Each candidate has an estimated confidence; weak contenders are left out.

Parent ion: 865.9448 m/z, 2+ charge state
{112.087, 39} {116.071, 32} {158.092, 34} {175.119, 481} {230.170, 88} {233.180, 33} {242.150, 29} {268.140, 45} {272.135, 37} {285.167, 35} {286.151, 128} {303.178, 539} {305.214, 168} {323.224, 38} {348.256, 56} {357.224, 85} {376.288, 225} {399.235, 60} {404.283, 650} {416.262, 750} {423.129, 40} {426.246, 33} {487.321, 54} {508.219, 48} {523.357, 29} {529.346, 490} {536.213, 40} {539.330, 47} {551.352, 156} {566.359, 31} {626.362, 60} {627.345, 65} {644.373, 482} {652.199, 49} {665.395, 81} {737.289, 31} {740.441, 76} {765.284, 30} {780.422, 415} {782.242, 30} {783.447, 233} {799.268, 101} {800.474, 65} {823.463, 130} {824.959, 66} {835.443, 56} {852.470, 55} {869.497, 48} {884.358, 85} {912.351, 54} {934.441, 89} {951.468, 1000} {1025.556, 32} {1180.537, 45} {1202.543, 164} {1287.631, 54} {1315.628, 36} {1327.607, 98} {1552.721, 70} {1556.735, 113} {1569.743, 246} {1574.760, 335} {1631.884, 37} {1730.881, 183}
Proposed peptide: (tmtpro)-VFNDC(triox)RDIIQR 90%
Modified residues: a TMTpro tag on the N-terminus and trioxidation on C5
Calculated mass: 1729.8742 Da
Error: +0.5 ppm
Neutral mass: 1729.875 Da
Order taken from the database: none
Ions assigned: imm R-NH3 at 112.087; y1-NH3 at 158.092; y1 at 175.119; int. IQ at 242.150; int. RD at 272.135; y2-H2O at 285.167; y2-NH3 at 286.151; y2 at 303.178; whole tag at 305.214; a1 at 376.288; y3-NH3 at 399.235; b1 at 404.283; y3 at 416.262; int. DC(triox)R at 423.129; a2 at 523.357; y4 at 529.346; int. C(triox)RDI at 536.213; b2 at 551.352; y5-H2O at 626.362; y5-NH3 at 627.345; y5 at 644.373; b3 at 665.395; b4 at 780.422; y6-NH3 at 783.447; y6 at 800.474; y7-NH3 at 934.441; y7 at 951.468; y9 at 1180.537; b7 at 1202.543; a8 at 1287.631; b8 at 1315.628; y10 at 1327.607; prec at 1730.881

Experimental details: The biological source of the sample is Homo sapiens. The enzyme used for digestion was trypsin. Instrument | Q Exactive HF-X. Fragment m/z values are singly charged equivalents where a charge could be assigned, and as recorded otherwise.